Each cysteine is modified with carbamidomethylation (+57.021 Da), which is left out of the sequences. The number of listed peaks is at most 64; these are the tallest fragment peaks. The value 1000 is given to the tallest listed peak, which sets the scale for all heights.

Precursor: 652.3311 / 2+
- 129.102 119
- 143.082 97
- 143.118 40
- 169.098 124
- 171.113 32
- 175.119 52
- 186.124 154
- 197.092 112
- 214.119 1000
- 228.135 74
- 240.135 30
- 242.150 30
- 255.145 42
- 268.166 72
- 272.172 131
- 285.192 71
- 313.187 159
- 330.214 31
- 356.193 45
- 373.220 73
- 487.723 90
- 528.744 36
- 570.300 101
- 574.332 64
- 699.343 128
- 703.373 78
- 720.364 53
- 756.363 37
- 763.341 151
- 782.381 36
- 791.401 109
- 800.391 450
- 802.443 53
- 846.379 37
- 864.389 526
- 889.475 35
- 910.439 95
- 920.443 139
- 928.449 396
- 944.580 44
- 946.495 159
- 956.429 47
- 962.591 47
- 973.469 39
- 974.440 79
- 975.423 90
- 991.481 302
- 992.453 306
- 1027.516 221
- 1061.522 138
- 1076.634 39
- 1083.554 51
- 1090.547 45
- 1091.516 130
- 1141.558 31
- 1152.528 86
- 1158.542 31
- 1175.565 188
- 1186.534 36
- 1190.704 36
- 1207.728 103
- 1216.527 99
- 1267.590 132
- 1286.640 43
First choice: AAAVAEATRNGATT 99%
PTMs: none
Share of listed intensity explained: 30%
Bond coverage: 7 of 13
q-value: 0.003
Organism: Caenorhabditis elegans
Measured neutral mass: 1302.648 Da
Termini: one end was not made by the enzyme
Stretches of unproven order: T8-A12
Matched peaks: 214.119 (b3); 991.481 (y10); 313.187 (b4); 186.124 (a3); 920.443 (y9); 791.401 (y8); 143.082 (b2); 285.192 (a4); 720.364 (y7); 1083.554 (b12); 1090.547 (y11); 973.469 (y10-H2O); 242.150 (internal AAV)
Another precursor seems to contribute: KNDGSVETINAR, 2+, precursor 652.33. Ions: 175.119 (y1); 574.332 (y5); 703.373 (y6); 802.443 (y7); 889.475 (y8); 946.495 (y9); 1061.522 (y10); 1175.565 (y11)

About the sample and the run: The sample was sourced from Caenorhabditis elegans. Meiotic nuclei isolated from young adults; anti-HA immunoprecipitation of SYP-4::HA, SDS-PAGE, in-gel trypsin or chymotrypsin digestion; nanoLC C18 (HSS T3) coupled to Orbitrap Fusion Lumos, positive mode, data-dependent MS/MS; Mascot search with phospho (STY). Sample conditions: strain: syp-4::ha(ie29); gfp::cosa-1(meIs8); genotype: HA-tagged SYP-4, GFP-tagged COSA-1; material: meiotic nuclei from germline; time: young adult (48 hours after L1); medium: peptone-enriched nematode growth medium with E. coli OP50; treatment: bait: anti-HA antibody (SYP-4::HA); extract: anti-HA immunoprecipitation, in-gel digestion. The digesting enzyme was chymotrypsin.